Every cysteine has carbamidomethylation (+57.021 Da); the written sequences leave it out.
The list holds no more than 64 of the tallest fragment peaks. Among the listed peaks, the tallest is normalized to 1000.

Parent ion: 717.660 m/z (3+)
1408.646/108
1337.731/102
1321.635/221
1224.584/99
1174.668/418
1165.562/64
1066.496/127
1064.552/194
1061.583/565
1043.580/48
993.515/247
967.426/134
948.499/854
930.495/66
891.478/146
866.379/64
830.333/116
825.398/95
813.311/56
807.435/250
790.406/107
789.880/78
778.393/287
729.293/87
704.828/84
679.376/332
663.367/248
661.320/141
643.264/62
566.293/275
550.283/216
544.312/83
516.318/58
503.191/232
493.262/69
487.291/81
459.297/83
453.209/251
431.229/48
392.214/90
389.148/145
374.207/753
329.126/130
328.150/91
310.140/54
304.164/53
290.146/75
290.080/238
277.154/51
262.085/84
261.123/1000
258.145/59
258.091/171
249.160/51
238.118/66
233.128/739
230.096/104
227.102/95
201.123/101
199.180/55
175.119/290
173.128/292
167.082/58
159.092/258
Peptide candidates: {"CEVNPETPCAWQLIYDR": 0.99}
Elemental formula: C93H139N25O30S2; Cleavages seen: 14 of 16; Neutral mass: 2149.958 Da
Fragment ions:
175.119  y1+
290.146  y2+
453.209  y3+
566.293  y4+
679.376  y5+
807.435  y6+
993.515  y7+
1064.552  y8+
1224.584  y9+
1321.635  y10+
661.320  y10++
290.080  b2+
389.148  b3+
503.191  b4+
729.293  b6+
830.333  b7+
790.406  y6-NH3+
813.311  b7-NH3+
262.085  a2+
310.140  internal PET-H2O
328.150  internal PET
329.126  internal PCA
643.264  internal PCAWQ
159.092  W immonium
Probably co-isolated: PYLLGIDIGTSGTK, 2+, precursor 717.90. Ions: b2+ 261.123, b3+ 374.207, y4+ 392.214, b4+ 487.291, y5+ 493.262, b5+ 544.312, y6+ 550.283, y7+ 663.367, y8+ 778.393, y9+ 891.478, y10+ 948.499, b10+ 1043.580, y11+ 1061.583, y12+ 1174.668, y13+ 1337.731

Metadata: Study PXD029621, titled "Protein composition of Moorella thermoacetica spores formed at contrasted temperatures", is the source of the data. In terms of species, the sample is from Moorella thermoacetica ATCC 39073. Experimental condition: strain: ATCC 39073; material: spores; treatment: sporulation at 55 °C; medium: meat liver agar; extract: total spore protein extract. Enzyme: trypsin. For these measurements the instrument was Exactive Plus and fragmentation was done by HCD.